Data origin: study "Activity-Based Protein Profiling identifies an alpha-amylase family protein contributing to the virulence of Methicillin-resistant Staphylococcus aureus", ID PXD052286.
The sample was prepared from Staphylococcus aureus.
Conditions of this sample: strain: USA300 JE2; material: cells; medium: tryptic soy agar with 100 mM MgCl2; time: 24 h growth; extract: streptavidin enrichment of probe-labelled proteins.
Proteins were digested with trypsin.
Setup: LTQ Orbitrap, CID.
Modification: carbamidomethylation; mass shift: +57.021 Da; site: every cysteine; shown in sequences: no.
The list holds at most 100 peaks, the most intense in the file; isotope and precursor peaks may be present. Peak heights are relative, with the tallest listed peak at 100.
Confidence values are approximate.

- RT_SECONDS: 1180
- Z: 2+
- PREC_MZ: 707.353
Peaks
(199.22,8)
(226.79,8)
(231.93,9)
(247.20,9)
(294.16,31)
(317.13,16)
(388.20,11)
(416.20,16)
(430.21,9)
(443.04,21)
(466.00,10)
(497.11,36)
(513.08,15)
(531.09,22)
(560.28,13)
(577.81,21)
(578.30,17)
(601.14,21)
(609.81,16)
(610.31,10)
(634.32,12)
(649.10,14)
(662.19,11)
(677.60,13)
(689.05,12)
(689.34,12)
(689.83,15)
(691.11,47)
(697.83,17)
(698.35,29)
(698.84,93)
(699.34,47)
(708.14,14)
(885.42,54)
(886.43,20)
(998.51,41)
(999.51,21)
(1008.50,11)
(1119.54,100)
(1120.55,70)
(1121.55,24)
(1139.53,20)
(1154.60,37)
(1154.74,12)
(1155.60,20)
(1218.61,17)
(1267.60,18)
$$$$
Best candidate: CVGVINHDMIQK (very strong)
Elemental formula: C59H100N18O18S2 | Monoisotopic mass: 1412.6904 Da | Backbone bonds with an ion: 7 of 11 | Protein: Phosphoribosylformylglycinamidine synthase subunit PurL (purL, P65900) | Protein positions: 190-201 | Neutral mass: 1412.691 Da
Interpreted peaks:
ion	m/z
p-NH3 2+	698.84
y7	885.42
p-NH3 2+ iso1	699.34
y8	998.51
y10	1154.60
p-H2O 2+	698.35
y8 iso1	999.51
y10 2+	577.81
y10 iso1	1155.60
y7 iso1	886.43
b10	1139.53
b11	1267.60
y10 2+ iso1	578.30
b3	317.13
b4	416.20
y5	634.32
a4	388.20